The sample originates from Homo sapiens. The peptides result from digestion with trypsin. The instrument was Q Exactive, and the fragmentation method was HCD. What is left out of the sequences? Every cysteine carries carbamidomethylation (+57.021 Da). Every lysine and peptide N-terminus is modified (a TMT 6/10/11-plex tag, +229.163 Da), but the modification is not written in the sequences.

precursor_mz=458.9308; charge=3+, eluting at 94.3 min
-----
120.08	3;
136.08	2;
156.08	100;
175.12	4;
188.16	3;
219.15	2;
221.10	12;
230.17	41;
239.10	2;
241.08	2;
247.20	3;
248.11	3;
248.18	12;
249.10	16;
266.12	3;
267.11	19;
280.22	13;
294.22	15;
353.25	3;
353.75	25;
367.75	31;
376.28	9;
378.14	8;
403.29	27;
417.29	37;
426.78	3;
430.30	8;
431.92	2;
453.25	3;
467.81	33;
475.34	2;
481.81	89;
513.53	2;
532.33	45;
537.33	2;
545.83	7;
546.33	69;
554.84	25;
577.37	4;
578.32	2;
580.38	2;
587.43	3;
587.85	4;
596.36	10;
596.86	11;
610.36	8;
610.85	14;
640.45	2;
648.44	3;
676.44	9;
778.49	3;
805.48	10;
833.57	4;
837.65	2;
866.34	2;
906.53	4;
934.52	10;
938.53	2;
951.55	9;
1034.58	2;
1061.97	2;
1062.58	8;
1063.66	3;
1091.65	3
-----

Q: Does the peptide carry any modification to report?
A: Negative.

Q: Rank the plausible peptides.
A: KFVEEQH (strong)

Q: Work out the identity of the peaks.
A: 156.08 y1, 481.81 b4 2+, 546.33 b5 2+, 230.17 intact tag, 417.29 b3 2+, 367.75 b2 2+, 267.11 y2-NH3, 294.22 b1 2+, 610.36 b6 2+, 833.57 b3, 1091.65 b5, 120.08 F immonium, 587.43 b1, 453.25 p-NH3 3+, 266.12 y2-H2O, 537.33 b5-H2O 2+

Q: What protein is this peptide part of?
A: Synapse-associated protein 1 (SYAP1, Q96A49), residues 110 to 116.